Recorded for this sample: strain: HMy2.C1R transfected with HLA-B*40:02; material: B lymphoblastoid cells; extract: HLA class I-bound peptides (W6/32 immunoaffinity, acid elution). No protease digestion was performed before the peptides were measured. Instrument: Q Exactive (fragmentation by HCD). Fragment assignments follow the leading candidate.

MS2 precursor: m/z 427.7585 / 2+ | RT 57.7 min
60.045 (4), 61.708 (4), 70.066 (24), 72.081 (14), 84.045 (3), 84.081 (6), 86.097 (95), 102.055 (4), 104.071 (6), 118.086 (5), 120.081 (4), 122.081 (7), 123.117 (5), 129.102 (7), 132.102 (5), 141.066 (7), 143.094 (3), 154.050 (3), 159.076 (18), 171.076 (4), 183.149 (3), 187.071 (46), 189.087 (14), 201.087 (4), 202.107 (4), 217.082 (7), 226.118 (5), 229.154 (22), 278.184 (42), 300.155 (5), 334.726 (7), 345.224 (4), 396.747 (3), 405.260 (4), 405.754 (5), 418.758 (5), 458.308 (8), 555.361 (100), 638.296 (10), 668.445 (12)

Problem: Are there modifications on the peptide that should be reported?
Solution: No reportable modification.

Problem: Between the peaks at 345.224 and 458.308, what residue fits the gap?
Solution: Taking the difference yields 113.084, in agreement with leucine or isoleucine (L/I), residue mass 113.084.

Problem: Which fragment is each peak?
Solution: 118.086 y1 +V, 345.224 y3 +RA, 458.308 y4 +L, 555.361 y5 +P, 278.184 y5 2+, 668.445 y6 +L, 334.726 y6 2+, 187.071 b2 +GE, 300.155 b3 +L, 159.076 a2, 70.066 imm. P, 72.081 imm. V, 84.045 imm. E-H2O, 86.097 imm. L/I, 102.055 imm. E

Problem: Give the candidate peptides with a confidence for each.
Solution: GELPLRAV [99%]

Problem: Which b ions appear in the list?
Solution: b2 and b3.

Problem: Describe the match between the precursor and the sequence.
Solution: Referenced to the computed m/z of 427.7584, the error is +0.3 ppm.